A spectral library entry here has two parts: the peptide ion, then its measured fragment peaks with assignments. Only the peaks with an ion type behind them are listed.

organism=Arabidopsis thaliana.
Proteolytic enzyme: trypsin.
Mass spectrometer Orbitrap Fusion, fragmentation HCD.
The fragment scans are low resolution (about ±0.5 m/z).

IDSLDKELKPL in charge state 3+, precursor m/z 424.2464
201.12 / 11 <a2>
229.16 / 100 <y2 or b2>
298.21 / 9 <b3-H2O>
357.28 / 11 <y3>
801.35 / 10 <b7>
842.49 / 14 <y7>
Estimated confidence: 99%

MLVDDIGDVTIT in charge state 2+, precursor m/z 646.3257
217.13 / 100 <a2>
233.13 / 48 <y2>
245.10 / 90 <b2>
316.16 / 22 <a3 or y3-H2O>
344.25 / 38 <b3>
415.33 / 19 <y4-H2O>
556.22 / 20 <b5-H2O>
574.29 / 49 <b5>
575.22 / 19 <b5 isotope>
587.33 / 16 <y6-H2O>
636.85 / 55 <p-H2O++>
687.36 / 41 <b6>
716.36 / 24 <a7>
859.45 / 80 <b8>
860.30 / 18 <b8 isotope>
1041.49 / 39 <b10-H2O>
1042.51 / 20 <b10-H2O isotope>
Estimated confidence: 99%

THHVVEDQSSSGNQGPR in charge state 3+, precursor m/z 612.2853
287.87 / 14 <b5++>
376.15 / 48 <b3>
473.54 / 57 <b8++>
475.10 / 51 <b4>
517.17 / 12 <b9++>
606.29 / 16 <p-H2O+++>
628.26 / 32 <y6>
715.36 / 85 <y7>
716.43 / 43 <y7 isotope>
802.36 / 70 <y8>
889.36 / 100 <y9>
890.41 / 21 <y9 isotope>
946.39 / 22 <b8>
1017.46 / 20 <y10>
Estimated confidence: 99%